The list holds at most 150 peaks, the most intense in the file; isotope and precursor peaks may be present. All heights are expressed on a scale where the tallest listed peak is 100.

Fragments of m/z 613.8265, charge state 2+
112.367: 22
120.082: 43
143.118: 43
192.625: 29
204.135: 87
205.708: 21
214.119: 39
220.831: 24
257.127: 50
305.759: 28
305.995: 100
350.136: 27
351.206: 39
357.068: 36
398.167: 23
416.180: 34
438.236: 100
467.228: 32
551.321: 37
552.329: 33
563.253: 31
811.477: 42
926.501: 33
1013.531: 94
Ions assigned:
ion	m/z
y2 +GK	204.14
y3 +F	351.21
y4 +S	438.24
y5 +L	551.32
y7 +FL	811.48
y8 +D	926.50
y9 +S	1013.53
b2 +(carb)-GI	214.12
b4 +SD	416.18
b5 +F	563.25
b4-H2O	398.17
internal SDF	350.14
imm F	120.08
Sequence: (carb)-GISDFLLSFGK
Probability correct: 0.85
PTMs: carbamylation on the N-terminus
Elemental formula: C57H87N13O17
Precursor error: +3.4 ppm
Matched intensity: 60%
Bond coverage: 8 of 10
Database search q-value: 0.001

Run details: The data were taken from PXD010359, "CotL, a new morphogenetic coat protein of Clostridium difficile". Sample organism: Clostridioides difficile 630. Sample conditions: strain: 630; material: spores; extract: total spore proteins, urea 8 M. Proteins were digested with trypsin. Note that the data were acquired on Q Exactive HF with HCD fragmentation.